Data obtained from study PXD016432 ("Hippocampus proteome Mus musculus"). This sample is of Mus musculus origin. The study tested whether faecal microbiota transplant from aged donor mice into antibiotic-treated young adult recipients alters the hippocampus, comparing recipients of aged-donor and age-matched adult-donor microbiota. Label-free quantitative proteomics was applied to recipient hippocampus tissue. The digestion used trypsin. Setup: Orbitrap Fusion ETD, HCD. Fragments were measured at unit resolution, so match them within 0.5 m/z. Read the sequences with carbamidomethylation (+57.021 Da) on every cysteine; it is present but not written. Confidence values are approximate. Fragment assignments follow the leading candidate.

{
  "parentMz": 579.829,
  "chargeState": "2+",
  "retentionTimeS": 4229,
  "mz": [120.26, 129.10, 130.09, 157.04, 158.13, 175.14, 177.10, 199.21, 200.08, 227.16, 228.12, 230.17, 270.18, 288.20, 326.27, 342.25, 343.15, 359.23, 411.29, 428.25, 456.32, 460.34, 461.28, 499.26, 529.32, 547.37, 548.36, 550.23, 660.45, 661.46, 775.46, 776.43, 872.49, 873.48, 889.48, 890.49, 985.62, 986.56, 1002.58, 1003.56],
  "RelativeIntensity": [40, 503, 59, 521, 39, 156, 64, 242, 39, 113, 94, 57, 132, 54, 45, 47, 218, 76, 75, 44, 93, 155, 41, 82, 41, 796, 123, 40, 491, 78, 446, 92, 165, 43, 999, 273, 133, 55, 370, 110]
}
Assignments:
m/z 175.14: y1 +R
m/z 288.20: y2 +L
m/z 359.23: y3 +A
m/z 460.34: y4 +T
m/z 547.37: y5 +S
m/z 660.45: y6 +I
m/z 775.46: y7 +D
m/z 889.48: y8 +N
m/z 1002.58: y9 +L
m/z 157.04: b1 +[+43.0058]-L
m/z 270.18: b2 +L
m/z 499.26: b4 +ND
m/z 342.25: y3-NH3
m/z 529.32: y5-H2O
m/z 872.49: y8-NH3
m/z 985.62: y9-NH3
m/z 129.10: a1
m/z 461.28: y4 isotope
m/z 548.36: y5 isotope
m/z 661.46: y6 isotope
m/z 776.43: y7 isotope
m/z 873.48: y8-NH3 isotope
m/z 890.49: y8 isotope
m/z 986.56: y9-NH3 isotope
m/z 1003.56: y9 isotope
Putative peptide: [+43.0058]-LLNDISTALR, 90%
Modifications: carbamylation on the N-terminus | Molecular formula: C49H87N15O17 | Monoisotopic mass: 1157.6404 Da | Explained intensity: 83% | Bond coverage: 9 of 9 | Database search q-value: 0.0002 | Precursor neutral mass: 1157.643 Da | Stretches of unproven order: none